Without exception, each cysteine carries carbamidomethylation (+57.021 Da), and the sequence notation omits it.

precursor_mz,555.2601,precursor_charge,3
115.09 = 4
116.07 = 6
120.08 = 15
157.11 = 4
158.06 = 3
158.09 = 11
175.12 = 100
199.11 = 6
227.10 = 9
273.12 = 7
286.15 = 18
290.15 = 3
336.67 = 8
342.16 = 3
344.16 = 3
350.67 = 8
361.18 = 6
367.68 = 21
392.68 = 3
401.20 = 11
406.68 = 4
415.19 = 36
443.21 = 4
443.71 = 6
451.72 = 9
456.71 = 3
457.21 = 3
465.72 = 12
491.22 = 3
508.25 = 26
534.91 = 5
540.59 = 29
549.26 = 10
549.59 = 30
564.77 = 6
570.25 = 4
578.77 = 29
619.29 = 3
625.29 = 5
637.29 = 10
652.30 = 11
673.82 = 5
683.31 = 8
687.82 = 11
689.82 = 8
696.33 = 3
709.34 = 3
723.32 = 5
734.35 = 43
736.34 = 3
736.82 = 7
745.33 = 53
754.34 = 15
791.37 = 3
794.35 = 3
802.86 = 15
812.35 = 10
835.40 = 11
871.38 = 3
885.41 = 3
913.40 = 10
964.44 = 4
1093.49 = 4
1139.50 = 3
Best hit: REEREETPEFADR [confident]
Modified residues: none
Elemental formula: C68H106N22O27
Bonds covered: 12 of 12
From protein: Small ribosomal subunit protein uS5 (rpsE, A1B044)
Precursor neutral mass: 1662.758 Da
Residues the ladder does not order: none
Annotation:
115.09 = 4 unassigned
116.07 = 6 unassigned
120.08 = 15 F immonium
157.11 = 4 y1-H2O
158.06 = 3 unassigned
158.09 = 11 y1-NH3
175.12 = 100 y1
199.11 = 6 int. TP
227.10 = 9 int. PE
273.12 = 7 y2-NH3
286.15 = 18 b2
290.15 = 3 y2
336.67 = 8 unassigned
342.16 = 3 b5-NH3^2
344.16 = 3 y3-NH3
350.67 = 8 b5^2
361.18 = 6 y3
367.68 = 21 y6^2
392.68 = 3 unassigned
401.20 = 11 unassigned
406.68 = 4 b6-NH3^2
415.19 = 36 b3
443.21 = 4 unassigned
443.71 = 6 unassigned
451.72 = 9 unassigned
456.71 = 3 b7-H2O^2
457.21 = 3 b7-NH3^2
465.72 = 12 b7^2
491.22 = 3 y4-NH3
508.25 = 26 y4
534.91 = 5 unassigned
540.59 = 29 unassigned
549.26 = 10 precursor-H2O^3
549.59 = 30 precursor-NH3^3
564.77 = 6 unassigned
570.25 = 4 b9-NH3^2
578.77 = 29 b9^2
619.29 = 3 y5-H2O
625.29 = 5 y10^2
637.29 = 10 y5
652.30 = 11 b10^2
673.82 = 5 unassigned
683.31 = 8 b5-NH3
687.82 = 11 b11^2
689.82 = 8 y11^2
696.33 = 3 unassigned
709.34 = 3 unassigned
723.32 = 5 unassigned
734.35 = 43 y6
736.34 = 3 unassigned
736.82 = 7 b12-NH3^2
745.33 = 53 b12^2
754.34 = 15 y12^2
791.37 = 3 unassigned
794.35 = 3 unassigned
802.86 = 15 unassigned
812.35 = 10 b6-NH3
835.40 = 11 y7
871.38 = 3 unassigned
885.41 = 3 unassigned
913.40 = 10 b7-NH3
964.44 = 4 y8
1093.49 = 4 y9
1139.50 = 3 b9-NH3

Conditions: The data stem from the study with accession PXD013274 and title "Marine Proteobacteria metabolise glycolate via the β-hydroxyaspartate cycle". Sample: Paracoccus denitrificans PD1222. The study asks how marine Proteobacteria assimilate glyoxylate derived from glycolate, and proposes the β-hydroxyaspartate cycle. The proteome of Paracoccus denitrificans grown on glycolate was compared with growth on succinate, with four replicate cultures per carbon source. Peptides were generated by digestion with trypsin. Data acquired on Q Exactive.